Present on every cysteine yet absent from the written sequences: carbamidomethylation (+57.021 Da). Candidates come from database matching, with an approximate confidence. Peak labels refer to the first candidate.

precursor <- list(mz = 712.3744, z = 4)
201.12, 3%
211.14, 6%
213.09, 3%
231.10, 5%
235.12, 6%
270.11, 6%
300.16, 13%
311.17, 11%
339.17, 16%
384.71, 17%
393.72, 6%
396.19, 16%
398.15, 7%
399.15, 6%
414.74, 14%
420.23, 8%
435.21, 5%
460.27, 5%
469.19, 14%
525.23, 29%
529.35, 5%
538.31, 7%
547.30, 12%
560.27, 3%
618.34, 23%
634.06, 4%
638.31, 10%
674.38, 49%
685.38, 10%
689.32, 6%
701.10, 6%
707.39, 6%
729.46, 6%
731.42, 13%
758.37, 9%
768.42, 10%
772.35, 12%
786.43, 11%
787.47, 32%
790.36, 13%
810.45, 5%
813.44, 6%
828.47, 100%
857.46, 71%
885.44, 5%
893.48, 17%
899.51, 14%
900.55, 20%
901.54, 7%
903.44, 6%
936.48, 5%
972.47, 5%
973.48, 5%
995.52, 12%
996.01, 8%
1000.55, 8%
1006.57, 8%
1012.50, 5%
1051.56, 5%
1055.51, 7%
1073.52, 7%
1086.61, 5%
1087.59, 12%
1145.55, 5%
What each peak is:
* 460.27 = y3+ +WVR
* 547.30 = y4+ +S
* 618.34 = y5+ +A
* 731.42 = y6+ +L
* 828.47 = y7+ +P
* 414.74 = y7++
* 899.51 = y8+ +A
* 1000.55 = y9+ +T
* 1087.59 = y10+ +S
* 995.52 = y18++
* 538.31 = b5+
* 685.38 = b6+ +F
* 786.43 = b7+ +T
* 393.72 = b7++
* 857.46 = b8+ +A
* 1051.56 = b10+ +PP
* 810.45 = y7-H2O+
* 768.42 = b7-H2O+
* 384.71 = b7-H2O++
* 420.23 = b8-H2O++
* 201.12 = int. LS
* 211.14 = int. PL
* 213.09 = int. TE-H2O
* 231.10 = int. TE
* 560.27 = int. PPTYT
Shortlist: {"RPLGNFTAPPTYTETLSTAPLASWVR": "99%"}
Modifications: none; Chemical formula: C130H200N34O38; Theoretical neutral mass: 2845.4763 Da; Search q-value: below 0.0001; Observed mass: 2845.468 Da

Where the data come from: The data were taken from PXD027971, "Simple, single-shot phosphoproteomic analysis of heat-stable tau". The study covers Macaca mulatta and Rattus norvegicus. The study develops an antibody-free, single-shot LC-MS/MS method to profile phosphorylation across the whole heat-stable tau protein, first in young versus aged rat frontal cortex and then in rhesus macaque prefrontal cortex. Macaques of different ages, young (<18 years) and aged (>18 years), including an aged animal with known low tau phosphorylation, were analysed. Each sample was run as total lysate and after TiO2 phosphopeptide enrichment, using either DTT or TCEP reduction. Experimental condition: material: dorsolateral prefrontal cortex; time: 25.3 years of age; age group: aged; extract: heat-stable fraction, total lysate (unenriched). The proteins had been digested by trypsin. Instrument = Q Exactive.